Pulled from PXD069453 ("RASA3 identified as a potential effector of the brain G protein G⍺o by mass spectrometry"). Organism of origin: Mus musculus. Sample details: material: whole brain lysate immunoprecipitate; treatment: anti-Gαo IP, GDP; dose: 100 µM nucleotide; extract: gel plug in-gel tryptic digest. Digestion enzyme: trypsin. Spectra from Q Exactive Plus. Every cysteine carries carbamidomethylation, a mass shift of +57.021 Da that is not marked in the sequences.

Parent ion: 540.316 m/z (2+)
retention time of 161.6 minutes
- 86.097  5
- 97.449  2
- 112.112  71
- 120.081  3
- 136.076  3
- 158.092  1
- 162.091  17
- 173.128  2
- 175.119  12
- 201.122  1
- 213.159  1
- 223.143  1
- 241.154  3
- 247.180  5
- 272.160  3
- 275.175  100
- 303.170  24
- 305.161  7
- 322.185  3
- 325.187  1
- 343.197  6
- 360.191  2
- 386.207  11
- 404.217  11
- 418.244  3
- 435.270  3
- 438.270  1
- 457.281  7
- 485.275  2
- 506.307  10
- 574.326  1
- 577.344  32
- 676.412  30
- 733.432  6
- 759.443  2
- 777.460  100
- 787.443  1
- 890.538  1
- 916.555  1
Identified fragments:
  175.119 y1 +R
  322.185 y2 +F
  435.270 y3 +I
  506.307 y4 +A
  577.344 y5 +A
  676.412 y6 +V
  777.460 y7 +T
  890.538 y8 +L
  303.170 b2 +[+26.0157]-YL
  404.217 b3 +T
  574.326 b5 +VA
  158.092 y1-NH3
  305.161 y2-NH3
  418.244 y3-NH3
  759.443 y7-H2O
  386.207 b3-H2O
  485.275 b4-H2O
  162.091 a1
  275.175 a2
  173.128 int. TV-CO
  201.122 int. TV
  272.160 int. TVA
  343.197 int. TVAA
  86.097 immonium L/I
  120.081 immonium F
  136.076 immonium Y
Sequences that fit:
  [+26.0157]-YLTVAAIFR, probability 80%
Observed mass: 1078.617 Da